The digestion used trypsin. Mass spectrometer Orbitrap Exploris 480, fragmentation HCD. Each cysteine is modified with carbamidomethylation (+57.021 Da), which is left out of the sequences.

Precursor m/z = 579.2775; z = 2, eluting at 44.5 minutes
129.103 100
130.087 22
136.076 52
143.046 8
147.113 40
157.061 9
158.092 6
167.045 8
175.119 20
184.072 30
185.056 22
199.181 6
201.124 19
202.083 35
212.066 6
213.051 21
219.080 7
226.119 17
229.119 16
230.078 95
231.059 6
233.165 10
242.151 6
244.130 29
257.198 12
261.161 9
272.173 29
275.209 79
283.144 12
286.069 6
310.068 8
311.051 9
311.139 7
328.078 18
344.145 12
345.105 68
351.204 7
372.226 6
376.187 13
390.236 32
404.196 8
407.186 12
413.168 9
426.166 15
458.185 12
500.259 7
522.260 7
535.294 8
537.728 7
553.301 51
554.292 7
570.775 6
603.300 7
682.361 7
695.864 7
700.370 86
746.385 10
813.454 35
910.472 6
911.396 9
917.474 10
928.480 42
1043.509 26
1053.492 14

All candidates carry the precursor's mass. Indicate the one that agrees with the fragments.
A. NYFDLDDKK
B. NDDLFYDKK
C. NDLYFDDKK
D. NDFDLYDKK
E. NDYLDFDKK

B: NDDLFYDKK. Number of matched b and y ions: 5 for A, 12 for B, 7 for C, 8 for D and 7 for E.

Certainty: 99%
Peak labels: y1-H2O = 129.10, y1-NH3 = 130.09, immonium Y = 136.08, y1 = 147.11, DL-CO internal = 201.12, a2 = 202.08, b2-H2O = 212.07, b2-NH3 = 213.05, DL internal = 229.12, b2 = 230.08, LF-CO internal = 233.17, DK internal = 244.13, y2-H2O = 257.20, LF internal = 261.16, y2 = 275.21, FY-CO internal = 283.14, FY internal = 311.14, b3-NH3 = 328.08, DDL internal = 344.15, b3 = 345.11, y3-H2O = 372.23, DLF internal = 376.19, y3 = 390.24, FYD internal = 426.17, b4 = 458.19, y8^2 = 522.26, y4-H2O = 535.29, y4 = 553.30, y5-H2O = 682.36, y5 = 700.37, y6 = 813.45, y7-H2O = 910.47, y7 = 928.48, y8 = 1043.51